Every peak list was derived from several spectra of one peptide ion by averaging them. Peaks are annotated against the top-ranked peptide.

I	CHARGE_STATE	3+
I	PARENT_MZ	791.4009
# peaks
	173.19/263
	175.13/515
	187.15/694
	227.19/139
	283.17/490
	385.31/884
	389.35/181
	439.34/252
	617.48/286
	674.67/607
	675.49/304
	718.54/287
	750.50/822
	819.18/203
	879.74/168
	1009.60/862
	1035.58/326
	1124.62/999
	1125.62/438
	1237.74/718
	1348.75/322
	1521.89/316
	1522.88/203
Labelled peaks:
- y1, 175.13
- y3, 385.31
- y6, 750.50
- y9, 1009.60
- y10, 1124.62
- y11, 1237.74
- y14, 1521.89
- b2, 187.15
- y12-NH3, 1348.75
- y10 iso1, 1125.62
- y14 iso1, 1522.88
ID: GELQYFIGVQLDGSDHVEPLR - very likely, 90%
PTMs: none
Calculated monoisotopic mass: 2371.1808 Da
Share of listed intensity explained: 66%

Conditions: The sample was sourced from Zea mays. Method used for fragmentation: HCD. The fragment scans are low resolution (about ±0.5 m/z).